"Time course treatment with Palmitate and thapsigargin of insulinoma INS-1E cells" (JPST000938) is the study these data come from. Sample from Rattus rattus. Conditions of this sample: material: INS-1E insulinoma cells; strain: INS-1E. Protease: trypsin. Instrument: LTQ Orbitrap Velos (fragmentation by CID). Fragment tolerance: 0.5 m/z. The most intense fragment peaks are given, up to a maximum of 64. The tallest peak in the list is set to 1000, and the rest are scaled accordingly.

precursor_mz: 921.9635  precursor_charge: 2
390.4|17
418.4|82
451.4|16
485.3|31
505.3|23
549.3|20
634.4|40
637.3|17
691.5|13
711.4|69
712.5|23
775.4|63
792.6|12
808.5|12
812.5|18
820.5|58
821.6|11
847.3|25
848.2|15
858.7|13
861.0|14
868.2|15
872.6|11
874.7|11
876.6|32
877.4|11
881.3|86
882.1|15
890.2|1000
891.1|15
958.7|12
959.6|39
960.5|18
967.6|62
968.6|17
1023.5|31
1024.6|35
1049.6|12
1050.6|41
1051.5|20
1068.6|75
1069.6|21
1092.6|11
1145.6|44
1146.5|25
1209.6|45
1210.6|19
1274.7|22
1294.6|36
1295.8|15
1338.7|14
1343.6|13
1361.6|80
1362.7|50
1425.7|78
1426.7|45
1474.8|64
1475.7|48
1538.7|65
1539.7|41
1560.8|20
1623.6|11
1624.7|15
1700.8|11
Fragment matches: 549.3 (y4), 775.4 (y6 +PE), 876.6 (y7 +T), 1023.5 (y8 +F), 1209.6 (y10 +GE), 1425.7 (y12 +SE), 418.4 (b1 +[+304.2054]-L), 505.3 (b2 +S), 634.4 (b3 +E), 820.5 (b5 +GE), 967.6 (b6 +F), 1068.6 (b7 +T), 1294.6 (b9 +PE), 1050.6 (b7-H2O), 821.6 (b5 M+1), 877.4 (y7 M+1), 968.6 (b6 M+1), 1051.5 (b7-H2O M+1), 1069.6 (b7 M+1), 1210.6 (y10 M+1), 1295.8 (b9 M+1), 1426.7 (y12 M+1)
Interpretation: [+304.2054]-LSEGEFTPEM[+15.9949]QVR
Certainty: confident, 99%
Alternatives: none
Calculated mass: 1841.9136 Da
Precursor error: -0.6 ppm
Matched intensity: 29%
Neutral mass: 1841.912 Da